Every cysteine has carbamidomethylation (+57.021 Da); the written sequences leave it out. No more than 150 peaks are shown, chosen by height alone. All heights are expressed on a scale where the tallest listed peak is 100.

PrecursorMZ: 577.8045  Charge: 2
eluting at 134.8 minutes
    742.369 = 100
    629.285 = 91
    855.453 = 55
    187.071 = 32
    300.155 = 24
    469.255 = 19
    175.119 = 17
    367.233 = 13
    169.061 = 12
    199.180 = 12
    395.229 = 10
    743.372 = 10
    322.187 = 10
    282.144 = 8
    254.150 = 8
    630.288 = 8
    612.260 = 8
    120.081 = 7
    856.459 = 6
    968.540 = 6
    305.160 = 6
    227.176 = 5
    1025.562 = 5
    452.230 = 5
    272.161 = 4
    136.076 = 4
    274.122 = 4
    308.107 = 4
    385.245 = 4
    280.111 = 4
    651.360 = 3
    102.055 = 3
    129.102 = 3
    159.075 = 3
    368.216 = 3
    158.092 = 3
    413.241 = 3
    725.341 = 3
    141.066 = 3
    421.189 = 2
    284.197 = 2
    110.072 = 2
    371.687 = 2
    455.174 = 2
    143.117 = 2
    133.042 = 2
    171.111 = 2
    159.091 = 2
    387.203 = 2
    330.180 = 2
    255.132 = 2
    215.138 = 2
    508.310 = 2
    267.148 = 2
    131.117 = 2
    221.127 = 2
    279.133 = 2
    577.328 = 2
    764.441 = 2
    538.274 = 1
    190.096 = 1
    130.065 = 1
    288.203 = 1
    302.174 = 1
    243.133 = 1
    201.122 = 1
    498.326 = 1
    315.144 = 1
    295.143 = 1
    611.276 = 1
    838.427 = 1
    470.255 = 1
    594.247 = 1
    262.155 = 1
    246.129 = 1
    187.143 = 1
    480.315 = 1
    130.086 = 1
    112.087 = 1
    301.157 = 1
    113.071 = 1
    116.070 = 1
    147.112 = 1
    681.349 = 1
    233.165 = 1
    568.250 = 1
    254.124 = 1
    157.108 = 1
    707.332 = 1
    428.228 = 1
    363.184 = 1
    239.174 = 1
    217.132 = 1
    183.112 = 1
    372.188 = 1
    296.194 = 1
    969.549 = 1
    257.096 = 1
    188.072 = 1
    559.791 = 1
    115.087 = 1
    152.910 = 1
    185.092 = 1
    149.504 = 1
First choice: EGLLLCFFR (99%)
Backbone bonds with an ion: 8 of 8
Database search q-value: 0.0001
Organism: Mus musculus
Ion assignments: 102.055 a(1) | 112.087 immonium R-NH3 | 120.081 immonium F | 133.042 immonium C(cam) | 143.117 internal GL-CO | 157.108 y(1)-H2O | 158.092 y(1)-NH3 | 159.075 a(2) | 169.061 b(2)-H2O | 171.111 internal GL | 175.119 y(1) | 187.071 b(2) | 188.072 b(2) isotope | 199.180 internal LL-CO | 227.176 internal LL | 246.129 internal LC-CO | 267.148 internal FF-CO | 272.161 a(3) | 274.122 internal LC | 280.111 internal CF-CO | 282.144 b(3)-H2O | 284.197 internal GLL | 295.143 internal FF | 300.155 b(3) | 301.157 b(3) isotope | 305.160 y(2)-NH3 | 308.107 internal CF | 315.144 y(4)^2 | 322.187 y(2) | 371.687 y(5)^2 | 372.188 y(5)^2 isotope | 385.245 a(4) | 387.203 internal LLC | 395.229 b(4)-H2O | 413.241 b(4) | 421.189 internal LCF | 428.228 y(6)^2 | 452.230 y(3)-NH3 | 455.174 internal CFF | 469.255 y(3) | 470.255 y(3) isotope | 508.310 b(5)-H2O | 611.276 y(4)-H2O | 612.260 y(4)-NH3 | 629.285 y(4) | 630.288 y(4) isotope | 725.341 y(5)-NH3 | 742.369 y(5) | 743.372 y(5) isotope | 838.427 y(6)-NH3 | 855.453 y(6) | 856.459 y(6) isotope | 968.540 y(7) | 969.549 y(7) isotope | 1025.562 y(8)

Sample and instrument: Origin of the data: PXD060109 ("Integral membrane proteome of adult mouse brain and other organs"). The sample was prepared from Mus musculus. The digesting enzyme was trypsin.